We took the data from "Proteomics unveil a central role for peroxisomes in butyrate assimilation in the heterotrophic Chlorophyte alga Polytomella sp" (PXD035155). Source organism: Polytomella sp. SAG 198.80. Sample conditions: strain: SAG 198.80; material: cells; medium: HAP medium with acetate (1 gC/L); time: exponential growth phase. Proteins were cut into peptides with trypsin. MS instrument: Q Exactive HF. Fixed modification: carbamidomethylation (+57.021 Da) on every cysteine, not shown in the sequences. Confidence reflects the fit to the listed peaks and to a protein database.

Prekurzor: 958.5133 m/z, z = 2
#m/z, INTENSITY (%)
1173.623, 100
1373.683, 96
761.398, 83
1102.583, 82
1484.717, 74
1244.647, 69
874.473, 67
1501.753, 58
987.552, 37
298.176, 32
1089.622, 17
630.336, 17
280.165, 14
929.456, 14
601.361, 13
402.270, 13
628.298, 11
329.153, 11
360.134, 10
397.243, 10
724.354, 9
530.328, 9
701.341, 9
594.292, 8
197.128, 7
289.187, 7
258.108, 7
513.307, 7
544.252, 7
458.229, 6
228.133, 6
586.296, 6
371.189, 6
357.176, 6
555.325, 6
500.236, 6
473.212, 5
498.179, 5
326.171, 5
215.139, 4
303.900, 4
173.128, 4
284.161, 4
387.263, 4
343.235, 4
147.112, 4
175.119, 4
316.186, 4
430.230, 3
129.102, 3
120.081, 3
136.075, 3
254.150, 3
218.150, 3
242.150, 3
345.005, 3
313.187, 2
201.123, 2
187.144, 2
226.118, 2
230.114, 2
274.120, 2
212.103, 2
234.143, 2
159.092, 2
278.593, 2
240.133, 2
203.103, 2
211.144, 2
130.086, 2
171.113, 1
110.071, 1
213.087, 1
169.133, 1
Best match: ITTVQEAADLICAQIAAK
Assignment confidence: 99%
Alternatives: none
PTMs: only the fixed ones | Chemical formula: C82H142N22O28S | Calculated mass: 1915.0085 Da | Error: +1.9 ppm | Share of listed intensity explained: 81% | Bonds covered: 16 of 17 | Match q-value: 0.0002
Annotated peaks: y1-18 129.102; y1-17 130.086; y1 147.112; a2 187.144; b2-18 197.128; y2-17 201.123; int. TT 203.103; b2 215.139; y2 218.150; int. VQ 228.133; int. QE-28 230.114; int. QI 242.150; int. QE 258.108; int. IC 274.120; y3 289.187; b3-18 298.176; int. AQI 313.187; b3 316.186; int. VQE 357.176; int. CAQ 360.134; int. AADL 371.189; b4-18 397.243; y4 402.270; int. TTVQ 430.230; y5-17 513.307; y5 530.328; y6 601.361; y7 761.398; y8 874.473; b9 929.456; y9 987.552; y10 1102.583; y11 1173.623; y12 1244.647; y13 1373.683; y14-17 1484.717; y14 1501.753